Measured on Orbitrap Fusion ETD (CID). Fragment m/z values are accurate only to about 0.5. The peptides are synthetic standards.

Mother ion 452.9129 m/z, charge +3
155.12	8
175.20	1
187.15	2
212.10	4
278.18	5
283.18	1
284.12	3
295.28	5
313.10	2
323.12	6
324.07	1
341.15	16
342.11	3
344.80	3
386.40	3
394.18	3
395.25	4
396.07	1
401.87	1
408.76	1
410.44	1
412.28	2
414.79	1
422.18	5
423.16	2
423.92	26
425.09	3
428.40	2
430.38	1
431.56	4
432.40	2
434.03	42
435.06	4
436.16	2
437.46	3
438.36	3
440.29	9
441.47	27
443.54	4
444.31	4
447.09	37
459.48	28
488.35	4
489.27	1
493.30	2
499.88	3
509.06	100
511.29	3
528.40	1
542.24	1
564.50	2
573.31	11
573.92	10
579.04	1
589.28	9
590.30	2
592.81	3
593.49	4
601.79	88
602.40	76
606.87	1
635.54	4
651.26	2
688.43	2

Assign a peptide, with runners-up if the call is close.
GPGEVAGTVTGQKR
Estimated probability: 99%
Alternative assignments: none

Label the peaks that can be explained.
ion	m/z
b2	155.12
b3	212.10
b4-H2O	323.12
b4	341.15
y7^2+	395.25
b5-H2O	422.18
b5-H2O iso1	423.16
y8^2+	423.92
y13^3+	434.03
b5	440.29
p-H2O^3+	447.09
y9^2+	459.48
y4	488.35
y4 iso1	489.27
y10^2+	509.06
b6	511.29
y11^2+	573.31
y5	589.28
y5 iso1	590.30
y12^2+	601.79

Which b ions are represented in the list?
b2, b3, b4, b5 and b6.

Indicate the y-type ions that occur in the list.
y4, y5, y7, y8, y9, y10, y11, y12 and y13.